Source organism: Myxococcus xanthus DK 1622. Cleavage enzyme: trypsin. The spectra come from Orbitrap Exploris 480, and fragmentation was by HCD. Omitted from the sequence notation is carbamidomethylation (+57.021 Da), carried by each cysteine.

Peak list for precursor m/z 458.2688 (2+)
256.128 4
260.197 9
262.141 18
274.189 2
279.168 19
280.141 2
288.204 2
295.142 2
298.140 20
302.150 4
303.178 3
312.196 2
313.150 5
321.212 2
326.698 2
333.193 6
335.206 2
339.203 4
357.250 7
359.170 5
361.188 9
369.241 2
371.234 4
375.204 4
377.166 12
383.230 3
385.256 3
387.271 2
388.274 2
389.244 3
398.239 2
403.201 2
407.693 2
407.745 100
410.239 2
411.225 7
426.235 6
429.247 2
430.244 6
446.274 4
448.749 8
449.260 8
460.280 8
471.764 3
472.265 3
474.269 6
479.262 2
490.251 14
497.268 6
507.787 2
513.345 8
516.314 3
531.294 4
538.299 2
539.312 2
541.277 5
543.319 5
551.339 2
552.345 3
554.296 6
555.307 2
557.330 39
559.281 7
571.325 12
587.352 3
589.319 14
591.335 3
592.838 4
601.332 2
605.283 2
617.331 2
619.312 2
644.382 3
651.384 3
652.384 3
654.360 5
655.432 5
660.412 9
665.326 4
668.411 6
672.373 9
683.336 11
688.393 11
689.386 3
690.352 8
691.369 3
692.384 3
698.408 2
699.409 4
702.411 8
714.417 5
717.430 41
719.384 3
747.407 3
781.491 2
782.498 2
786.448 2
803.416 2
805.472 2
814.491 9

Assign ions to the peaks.
407.745 is y8^2, 717.430 is y7, 571.325 is int PGFGVI, 814.491 is y8, 361.188 is int GFGV, 660.412 is y6, 672.373 is b7, 513.345 is y5, 449.260 is prec-18^2, 559.281 is b6, 357.250 is y3, 359.170 is int PGFG, 541.277 is b6-18, 654.360 is b7-18, 375.204 is a4, 302.150 is int PGF, 531.294 is a6, 256.128 is b3, 644.382 is a7, 403.201 is b4

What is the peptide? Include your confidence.
TPGFGVIPK
Estimated probability: 99%
Likely also present: SPQLAGEMPAELK/3 at m/z 457.57, with 260.197 is y2, 313.150 is b3, 426.235 is b4, 460.280 is y4, 554.296 is b6, 557.330 is y5, 683.336 is b7